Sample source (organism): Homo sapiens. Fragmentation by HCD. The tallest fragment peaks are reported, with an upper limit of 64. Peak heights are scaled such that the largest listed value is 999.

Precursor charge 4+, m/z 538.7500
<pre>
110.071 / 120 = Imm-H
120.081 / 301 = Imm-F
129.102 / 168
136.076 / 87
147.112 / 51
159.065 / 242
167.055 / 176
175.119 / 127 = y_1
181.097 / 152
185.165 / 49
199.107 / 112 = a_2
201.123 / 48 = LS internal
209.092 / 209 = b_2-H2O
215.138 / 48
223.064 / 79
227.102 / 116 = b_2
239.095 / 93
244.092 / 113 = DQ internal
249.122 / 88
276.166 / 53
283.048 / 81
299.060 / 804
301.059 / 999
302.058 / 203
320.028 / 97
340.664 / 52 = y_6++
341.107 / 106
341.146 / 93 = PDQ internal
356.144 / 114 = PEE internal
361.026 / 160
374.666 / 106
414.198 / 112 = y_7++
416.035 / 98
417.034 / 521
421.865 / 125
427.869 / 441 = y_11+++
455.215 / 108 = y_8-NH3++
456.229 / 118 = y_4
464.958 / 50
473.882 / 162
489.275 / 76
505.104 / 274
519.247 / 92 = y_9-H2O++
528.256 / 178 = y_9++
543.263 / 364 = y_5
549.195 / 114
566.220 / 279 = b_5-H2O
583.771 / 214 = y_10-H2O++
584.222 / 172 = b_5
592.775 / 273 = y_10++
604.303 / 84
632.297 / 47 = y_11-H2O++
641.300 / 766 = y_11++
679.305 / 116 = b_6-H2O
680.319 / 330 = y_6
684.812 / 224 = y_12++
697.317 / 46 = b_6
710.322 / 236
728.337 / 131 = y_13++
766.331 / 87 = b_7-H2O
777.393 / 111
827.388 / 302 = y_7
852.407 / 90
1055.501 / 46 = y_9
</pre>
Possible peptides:
- EPDQNLSSPEEVFHSGHSR - fairly confident
Formula: C90H134N28O34; Mass error: +4.3 ppm; Matched intensity: 50%; Taxon: Homo sapiens; Order taken from the database: E1-P2, D3-N5, E11-V12, G16-S18